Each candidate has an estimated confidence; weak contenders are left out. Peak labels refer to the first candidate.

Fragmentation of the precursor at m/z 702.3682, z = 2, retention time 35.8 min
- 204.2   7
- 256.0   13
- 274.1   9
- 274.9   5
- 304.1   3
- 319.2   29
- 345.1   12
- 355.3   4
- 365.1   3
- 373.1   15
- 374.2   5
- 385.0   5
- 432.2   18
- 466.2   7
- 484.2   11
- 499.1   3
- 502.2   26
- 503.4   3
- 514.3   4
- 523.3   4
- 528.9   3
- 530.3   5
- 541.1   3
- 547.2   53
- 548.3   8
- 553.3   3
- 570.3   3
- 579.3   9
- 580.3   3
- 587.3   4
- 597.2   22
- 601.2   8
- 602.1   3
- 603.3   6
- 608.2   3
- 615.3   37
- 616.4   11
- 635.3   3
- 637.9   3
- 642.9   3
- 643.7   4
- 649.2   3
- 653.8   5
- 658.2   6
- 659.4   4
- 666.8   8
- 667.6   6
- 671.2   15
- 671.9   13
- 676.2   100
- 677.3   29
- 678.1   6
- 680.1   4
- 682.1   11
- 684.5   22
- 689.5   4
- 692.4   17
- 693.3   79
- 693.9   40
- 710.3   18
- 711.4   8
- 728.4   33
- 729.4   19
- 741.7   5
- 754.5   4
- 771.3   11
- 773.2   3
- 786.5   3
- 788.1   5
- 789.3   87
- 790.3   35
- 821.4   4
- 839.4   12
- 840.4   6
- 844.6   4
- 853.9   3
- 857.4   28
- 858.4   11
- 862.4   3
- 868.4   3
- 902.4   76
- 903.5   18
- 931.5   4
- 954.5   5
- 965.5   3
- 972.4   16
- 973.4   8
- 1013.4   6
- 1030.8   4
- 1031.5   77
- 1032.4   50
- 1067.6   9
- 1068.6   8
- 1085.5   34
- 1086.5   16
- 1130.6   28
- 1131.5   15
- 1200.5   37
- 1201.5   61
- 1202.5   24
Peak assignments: 204.2 y2 +GK, 319.2 y3 +D, 432.2 y4 +L, 547.2 y5 +D, 676.2 y6 +E, 789.3 y7 +L, 902.4 y8 +I, 1031.5 y9 +E, 1130.6 y10 +V, 1201.5 y11 +A, 601.2 y11 2+, 274.1 b3 +TTA, 373.1 b4 +V, 502.2 b5 +E, 615.3 b6 +I, 728.4 b7 +L, 857.4 b8 +E, 972.4 b9 +D, 1085.5 b10 +L, 1200.5 b11 +D, 658.2 y6-H2O, 1013.4 y9-H2O, 256.0 b3-H2O, 484.2 b5-H2O, 597.2 b6-H2O, 710.3 b7-H2O, 839.4 b8-H2O, 954.5 b9-H2O, 1067.6 b10-H2O, 345.1 a4, 693.3 prec-H2O 2+, 374.2 b4 isotope, 548.3 y5 isotope, 616.4 b6 isotope, 677.3 y6 isotope, 711.4 b7-H2O isotope, 729.4 b7 isotope, 790.3 y7 isotope, 840.4 b8-H2O isotope, 858.4 b8 isotope, 903.5 y8 isotope, 973.4 b9 isotope, 1032.4 y9 isotope, 1068.6 b10-H2O isotope, 1086.5 b10 isotope, 1131.5 y10 isotope, 1202.5 y11 isotope
Match: TTAVEILEDLDGK
Est. probability: 99%
Other candidates: nothing close
Modified residues: none
Theoretical neutral mass: 1402.7191 Da
Error: +1.9 ppm
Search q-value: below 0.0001
Residues whose order the peaks leave open: G12-K13

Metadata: The origin of the sample is Eubacterium limosum. Sample details: strain: ATCC 8486; genome: CP019962.1; material: cells; treatment: gamma-butyrobetaine as growth substrate; dose: 50 mM; medium: defined anaerobic low salt medium. The peptides come from proteins digested with trypsin. Run on Orbitrap Fusion. Expect fragment mass errors of up to 0.5 m/z.